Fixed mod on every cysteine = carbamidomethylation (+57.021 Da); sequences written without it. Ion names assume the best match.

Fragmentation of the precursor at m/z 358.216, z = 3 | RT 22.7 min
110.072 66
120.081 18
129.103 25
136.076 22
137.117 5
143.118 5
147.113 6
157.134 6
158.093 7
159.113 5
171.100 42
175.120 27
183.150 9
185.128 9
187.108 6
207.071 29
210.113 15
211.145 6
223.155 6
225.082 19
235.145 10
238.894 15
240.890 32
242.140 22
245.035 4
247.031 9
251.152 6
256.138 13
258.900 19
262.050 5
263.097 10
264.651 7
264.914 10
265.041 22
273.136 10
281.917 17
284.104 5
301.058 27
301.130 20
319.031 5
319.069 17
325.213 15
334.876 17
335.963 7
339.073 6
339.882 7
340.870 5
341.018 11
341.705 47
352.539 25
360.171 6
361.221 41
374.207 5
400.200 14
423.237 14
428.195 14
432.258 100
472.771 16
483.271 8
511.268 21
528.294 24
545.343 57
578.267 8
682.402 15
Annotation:
m/z 110.072: immonium H
m/z 136.076: immonium Y
m/z 157.134: int LA-CO
m/z 158.093: y(1)-NH3
m/z 159.113: int SV-CO
m/z 175.120: y(1)
m/z 185.128: int LA
m/z 187.108: int SV
m/z 211.145: b(2)-NH3
m/z 223.155: int HL-CO
m/z 251.152: int HL
m/z 256.138: b(4)-NH3²⁺
m/z 264.651: b(4)²⁺
m/z 273.136: int YH-CO
m/z 301.130: int YH
m/z 341.705: y(6)²⁺
m/z 352.539: p-NH3³⁺
m/z 361.221: y(3)
m/z 374.207: b(3)-NH3
m/z 400.200: int VYH
m/z 423.237: y(7)²⁺
m/z 432.258: y(4)
m/z 472.771: y(8)²⁺
m/z 511.268: b(4)-NH3
m/z 528.294: b(4)
m/z 545.343: y(5)
m/z 682.402: y(6)
Possible peptides: {"KVYHLASVR": "99%"}
Formula: C49H81N15O12; Order not fixed by the main ion series: S7-V8

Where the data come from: The sample is from Homo sapiens. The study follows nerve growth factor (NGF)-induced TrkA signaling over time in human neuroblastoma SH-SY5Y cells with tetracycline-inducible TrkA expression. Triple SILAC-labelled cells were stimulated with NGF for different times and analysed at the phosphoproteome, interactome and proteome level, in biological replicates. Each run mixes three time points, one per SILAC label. Digestion protease: trypsin. Fragmentation method: HCD.